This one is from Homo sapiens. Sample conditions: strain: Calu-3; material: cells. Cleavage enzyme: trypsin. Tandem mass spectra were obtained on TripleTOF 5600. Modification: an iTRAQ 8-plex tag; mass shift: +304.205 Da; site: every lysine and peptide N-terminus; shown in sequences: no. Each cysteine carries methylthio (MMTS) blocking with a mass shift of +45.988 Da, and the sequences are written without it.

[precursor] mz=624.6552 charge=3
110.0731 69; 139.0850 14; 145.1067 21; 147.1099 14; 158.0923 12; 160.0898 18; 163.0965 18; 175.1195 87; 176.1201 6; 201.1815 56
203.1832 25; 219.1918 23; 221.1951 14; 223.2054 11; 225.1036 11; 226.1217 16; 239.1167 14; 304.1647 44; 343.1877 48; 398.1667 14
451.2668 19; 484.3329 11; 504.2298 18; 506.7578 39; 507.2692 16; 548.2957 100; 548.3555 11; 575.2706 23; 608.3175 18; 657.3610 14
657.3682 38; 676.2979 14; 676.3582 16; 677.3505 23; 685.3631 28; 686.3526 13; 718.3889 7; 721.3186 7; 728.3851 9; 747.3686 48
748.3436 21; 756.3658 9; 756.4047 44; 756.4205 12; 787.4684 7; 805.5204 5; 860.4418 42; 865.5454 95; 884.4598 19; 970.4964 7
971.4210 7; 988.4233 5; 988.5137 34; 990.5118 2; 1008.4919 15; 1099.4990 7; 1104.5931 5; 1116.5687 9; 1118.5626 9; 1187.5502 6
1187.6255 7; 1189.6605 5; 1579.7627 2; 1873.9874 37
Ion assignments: 175.1195 is y1, 304.1647 is y2, 575.2706 is y5, 747.3686 is y7, 860.4418 is y8, 988.5137 is y9, 1116.5687 is y10, 1187.6255 is y11, 548.2957 is b2, 685.3631 is b3, 343.1877 is b3^2, 756.4047 is b4, 884.4598 is b5, 506.7578 is b6^2, 158.0923 is y1-NH3, 970.4964 is y9-H2O, 676.3582 is b10-NH3^2, 657.3610 is a3, 110.0731 is immonium H
Candidates, best first:
  QDHAQQLATAAEER - 99%
Mods: only the fixed ones
Error: -0.1 ppm
Matched intensity: 49%
Backbone bonds with an ion: 9 of 13
Measured neutral mass: 1870.944 Da